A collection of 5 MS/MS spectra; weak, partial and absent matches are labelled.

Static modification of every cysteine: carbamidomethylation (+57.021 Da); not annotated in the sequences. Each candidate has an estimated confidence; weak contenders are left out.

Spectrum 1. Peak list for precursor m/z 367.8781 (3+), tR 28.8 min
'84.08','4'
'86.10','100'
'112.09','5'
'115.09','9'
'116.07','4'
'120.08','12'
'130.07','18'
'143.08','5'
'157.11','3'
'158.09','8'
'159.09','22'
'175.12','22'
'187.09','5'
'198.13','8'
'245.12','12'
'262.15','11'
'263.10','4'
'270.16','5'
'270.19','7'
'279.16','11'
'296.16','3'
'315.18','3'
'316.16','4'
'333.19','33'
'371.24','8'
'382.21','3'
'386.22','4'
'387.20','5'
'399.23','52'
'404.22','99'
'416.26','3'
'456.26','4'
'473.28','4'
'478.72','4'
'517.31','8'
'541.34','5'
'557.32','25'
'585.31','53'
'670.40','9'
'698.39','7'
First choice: RLEWIAASR, probability 99%
Formula: C49H80N16O13 | Cleavages seen: 7 of 8 | Precursor neutral mass: 1100.612 Da
Interpreted peaks: 86.10 immonium L/I, 112.09 immonium R-NH3, 115.09 internal-AA-CO, 143.08 internal-AA, 157.11 y1-H2O, 158.09 y1-NH3, 159.09 immonium W, 175.12 y1, 245.12 y2-NH3, 262.15 y2, 270.19 b2, 315.18 y3-H2O, 316.16 y3-NH3, 333.19 y3, 371.24 a3, 382.21 b3-NH3, 386.22 y4-H2O, 387.20 y4-NH3, 399.23 b3, 404.22 y4, 517.31 y5, 557.32 a4, 585.31 b4, 670.40 a5, 698.39 b5

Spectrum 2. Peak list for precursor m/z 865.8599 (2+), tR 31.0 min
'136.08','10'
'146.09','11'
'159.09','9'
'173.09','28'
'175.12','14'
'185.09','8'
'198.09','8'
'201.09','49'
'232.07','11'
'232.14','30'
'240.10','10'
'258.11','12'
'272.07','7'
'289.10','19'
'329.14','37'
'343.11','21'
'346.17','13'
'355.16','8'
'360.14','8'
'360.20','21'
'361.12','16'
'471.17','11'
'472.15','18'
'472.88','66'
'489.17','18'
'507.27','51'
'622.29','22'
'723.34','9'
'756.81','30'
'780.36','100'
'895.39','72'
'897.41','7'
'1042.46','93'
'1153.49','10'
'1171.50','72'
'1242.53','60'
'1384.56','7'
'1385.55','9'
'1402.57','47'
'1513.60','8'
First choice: AEQCAEFDGTDFQGR, probability 99%
Formula: C71H103N21O28S | Cleavages seen: 13 of 14 | Precursor neutral mass: 1729.705 Da
Interpreted peaks: 173.09 a2, 175.12 y1, 201.09 b2, 232.07 internal-CA, 232.14 y2, 240.10 internal-EQ-H2O, 258.11 internal-EQ, 289.10 internal-QC, 329.14 b3, 343.11 internal-CAE-H2O, 360.14 internal-QCA, 360.20 y3, 361.12 internal-CAE, 471.17 b4-H2O, 472.15 b4-NH3, 489.17 b4, 507.27 y4, 622.29 y5, 723.34 y6, 756.81 y13-H2O²⁺, 780.36 y7, 895.39 y8, 1042.46 y9, 1153.49 y10-H2O, 1171.50 y10, 1242.53 y11, 1384.56 y12-H2O, 1385.55 y12-NH3, 1402.57 y12, 1513.60 y13-NH3

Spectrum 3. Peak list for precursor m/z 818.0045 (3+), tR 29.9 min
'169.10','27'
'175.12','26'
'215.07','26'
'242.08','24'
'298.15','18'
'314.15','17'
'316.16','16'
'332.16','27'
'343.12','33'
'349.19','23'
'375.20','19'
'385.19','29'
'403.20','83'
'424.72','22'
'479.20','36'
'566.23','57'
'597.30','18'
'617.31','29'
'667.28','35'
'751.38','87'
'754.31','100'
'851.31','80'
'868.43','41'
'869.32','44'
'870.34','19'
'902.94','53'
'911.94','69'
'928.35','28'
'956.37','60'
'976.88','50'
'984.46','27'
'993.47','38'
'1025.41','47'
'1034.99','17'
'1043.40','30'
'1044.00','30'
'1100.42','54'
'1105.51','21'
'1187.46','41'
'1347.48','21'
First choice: APFSPPPGPPCCSGSSDSTSGCSR, probability 99%
Formula: C98H150N30O38S3 | Cleavages seen: 16 of 23 | Precursor neutral mass: 2450.992 Da
Interpreted peaks: 169.10 b2, 175.12 y1, 298.15 b3-H2O, 314.15 internal-PFS-H2O, 316.16 b3, 332.16 internal-PFS, 349.19 internal-PPPG, 375.20 a4, 385.19 b4-H2O, 403.20 b4, 479.20 y4, 566.23 y5, 597.30 b6, 667.28 y6, 751.38 b8, 754.31 y7, 851.31 y16²⁺, 928.35 y18²⁺, 956.37 y9, 976.88 y19²⁺, 1025.41 y20²⁺, 1043.40 y10, 1100.42 y11, 1105.51 b11, 1187.46 y12, 1347.48 y13

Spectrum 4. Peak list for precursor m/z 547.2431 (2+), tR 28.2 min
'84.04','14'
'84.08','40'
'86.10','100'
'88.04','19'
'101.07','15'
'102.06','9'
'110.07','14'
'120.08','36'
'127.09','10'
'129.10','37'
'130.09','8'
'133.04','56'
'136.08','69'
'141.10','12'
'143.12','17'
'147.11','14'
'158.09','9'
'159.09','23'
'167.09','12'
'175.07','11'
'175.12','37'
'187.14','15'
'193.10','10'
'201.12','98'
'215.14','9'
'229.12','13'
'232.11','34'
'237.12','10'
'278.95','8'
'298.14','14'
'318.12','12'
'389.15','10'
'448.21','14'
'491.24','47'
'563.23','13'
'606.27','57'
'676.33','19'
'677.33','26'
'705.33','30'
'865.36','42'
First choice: DICVDGVCR, probability 99%
Formula: C42H72N14O16S2 | Cleavages seen: 5 of 8 | Precursor neutral mass: 1092.472 Da
Interpreted peaks: 86.10 immonium L/I, 88.04 a1, 133.04 immonium C(cam), 158.09 y1-NH3, 175.12 y1, 201.12 a2, 229.12 b2, 318.12 y2-NH3, 389.15 b3, 491.24 y4, 606.27 y5, 705.33 y6, 865.36 y7

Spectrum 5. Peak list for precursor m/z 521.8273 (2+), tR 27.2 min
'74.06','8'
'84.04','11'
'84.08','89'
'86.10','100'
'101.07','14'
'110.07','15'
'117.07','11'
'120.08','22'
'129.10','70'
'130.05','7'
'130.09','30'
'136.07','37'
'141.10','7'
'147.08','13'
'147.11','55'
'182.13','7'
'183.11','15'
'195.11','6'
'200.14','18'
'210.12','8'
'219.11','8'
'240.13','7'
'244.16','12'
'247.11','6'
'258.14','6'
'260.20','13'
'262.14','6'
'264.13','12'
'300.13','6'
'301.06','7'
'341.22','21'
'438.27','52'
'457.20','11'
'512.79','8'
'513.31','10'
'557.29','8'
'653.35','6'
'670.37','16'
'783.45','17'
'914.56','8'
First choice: KEFKHILK, probability 80%
Precursor neutral mass: 1041.640 Da
Interpreted peaks: 84.04 immonium E-H2O, 84.08 immonium K-NH3, 86.10 immonium L/I, 110.07 immonium H, 120.08 immonium F, 129.10 y1-H2O, 130.09 y1-NH3, 147.11 y1, 240.13 b2-H2O, 258.14 b2, 260.20 y2, 513.31 parent-NH3²⁺, 653.35 b5-NH3, 670.37 b5, 783.45 b6, 914.56 y7

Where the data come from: The digesting enzyme was trypsin. Spectra from Q Exactive, fragmentation method HCD.